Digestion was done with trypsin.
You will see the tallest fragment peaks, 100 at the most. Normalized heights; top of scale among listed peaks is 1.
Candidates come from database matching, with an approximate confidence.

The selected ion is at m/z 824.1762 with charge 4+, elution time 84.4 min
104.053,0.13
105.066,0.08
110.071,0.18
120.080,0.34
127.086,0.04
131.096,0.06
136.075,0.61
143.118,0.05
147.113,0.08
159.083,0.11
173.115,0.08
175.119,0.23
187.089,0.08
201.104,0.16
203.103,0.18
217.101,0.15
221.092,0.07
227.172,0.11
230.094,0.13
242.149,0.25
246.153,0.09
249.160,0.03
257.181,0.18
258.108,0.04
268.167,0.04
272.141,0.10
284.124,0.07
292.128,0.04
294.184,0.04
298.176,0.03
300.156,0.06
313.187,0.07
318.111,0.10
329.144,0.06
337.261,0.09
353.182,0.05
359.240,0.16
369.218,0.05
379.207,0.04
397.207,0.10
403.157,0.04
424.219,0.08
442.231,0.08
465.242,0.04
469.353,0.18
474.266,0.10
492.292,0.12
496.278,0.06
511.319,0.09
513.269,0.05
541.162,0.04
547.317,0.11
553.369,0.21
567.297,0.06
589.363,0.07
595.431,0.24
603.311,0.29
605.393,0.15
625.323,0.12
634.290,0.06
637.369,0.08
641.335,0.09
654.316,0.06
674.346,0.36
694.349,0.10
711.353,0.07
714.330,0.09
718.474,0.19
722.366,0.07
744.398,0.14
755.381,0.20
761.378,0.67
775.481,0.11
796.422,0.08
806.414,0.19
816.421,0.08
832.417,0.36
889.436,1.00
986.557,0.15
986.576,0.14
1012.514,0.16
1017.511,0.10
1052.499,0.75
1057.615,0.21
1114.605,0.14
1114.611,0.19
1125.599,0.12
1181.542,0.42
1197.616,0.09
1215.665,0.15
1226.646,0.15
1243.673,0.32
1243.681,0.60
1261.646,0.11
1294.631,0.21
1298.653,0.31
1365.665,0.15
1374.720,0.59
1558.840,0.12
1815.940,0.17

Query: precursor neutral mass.
Result 3292.676 Da; calc: (m/z − 1.00728) × 4.

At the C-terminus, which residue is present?
Arginine, written R.

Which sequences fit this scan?
LLGAHIIGPNAGEMIAEAGLALEYGASAEDIAR
Conf.: 99%
Could also be: nothing close

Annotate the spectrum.
m/z 104.053: Imm-M
m/z 110.071: Imm-H
m/z 136.075: Imm-Y
m/z 175.119: y1+
m/z 221.092: int. YG
m/z 227.172: b2+
m/z 242.149: int. LGA
m/z 246.153: y2+
m/z 258.108: int. AGE
m/z 268.167: int. IGP
m/z 292.128: int. YGA
m/z 294.184: b6-H2O++
m/z 300.156: int. DIA
m/z 313.187: int. AGLA
m/z 318.111: int. GEM
m/z 329.144: int. AEAG
m/z 359.240: y3+
m/z 379.207: int. LGAH
m/z 474.266: y4+
m/z 492.292: b5+
m/z 603.311: y5+
m/z 674.346: y6+
m/z 744.398: b15++
m/z 761.378: y7+
m/z 775.481: b8+
m/z 832.417: y8+
m/z 889.436: y9+
m/z 986.576: b10+
m/z 1052.499: y10+
m/z 1057.615: b11+
m/z 1181.542: y11+
m/z 1226.646: b13-NH3+
m/z 1243.681: b13+
m/z 1294.631: y12+
m/z 1365.665: y13+
m/z 1374.720: b14+
m/z 1558.840: b16+
m/z 1815.940: b19+

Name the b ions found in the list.
b2, b5, b8, b10, b11, b13, b14, b15, b16 and b19.

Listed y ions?
y1, y2, y3, y4, y5, y6, y7, y8, y9, y10, y11, y12 and y13.

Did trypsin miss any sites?
Zero missed sites.